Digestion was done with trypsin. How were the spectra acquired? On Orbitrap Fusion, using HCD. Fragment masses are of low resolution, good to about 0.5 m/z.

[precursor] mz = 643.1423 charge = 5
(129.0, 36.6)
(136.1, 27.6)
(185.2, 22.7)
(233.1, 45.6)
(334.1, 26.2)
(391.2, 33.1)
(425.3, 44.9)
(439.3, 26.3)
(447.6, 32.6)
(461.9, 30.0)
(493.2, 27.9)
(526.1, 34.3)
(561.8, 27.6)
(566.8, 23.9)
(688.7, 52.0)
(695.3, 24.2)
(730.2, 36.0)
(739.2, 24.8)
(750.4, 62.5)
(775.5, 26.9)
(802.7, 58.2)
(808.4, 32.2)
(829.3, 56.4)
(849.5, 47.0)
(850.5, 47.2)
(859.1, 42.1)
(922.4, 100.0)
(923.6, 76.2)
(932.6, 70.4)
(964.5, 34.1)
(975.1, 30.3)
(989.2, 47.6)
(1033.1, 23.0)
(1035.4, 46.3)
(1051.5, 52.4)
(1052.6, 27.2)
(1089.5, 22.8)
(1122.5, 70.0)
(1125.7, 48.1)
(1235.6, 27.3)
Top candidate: IFDRYLNLLDYSHNVLLASDVEQFAKK 99%
Bond coverage: 14 of 26; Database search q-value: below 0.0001; Residues whose order the peaks leave open: I1-Y5, Y11-V15, E22-Q23, F24-K27
Ion assignments:
  129.0 y1-18
  136.1 Imm-Y
  233.1 a2
  425.3 y7^2
  461.9 b7^2
  493.2 y4
  561.8 y10^2
  688.7 y18^3
  695.3 b5
  750.4 y6
  808.4 b6
  849.5 y7
  922.4 b7
  932.6 b15^2
  964.5 y8
  975.1 y17^2
  989.2 b16^2
  1035.4 b8
  1051.5 y9
  1052.6 y9 M+1
  1089.5 y19^2
  1122.5 y10
  1235.6 y11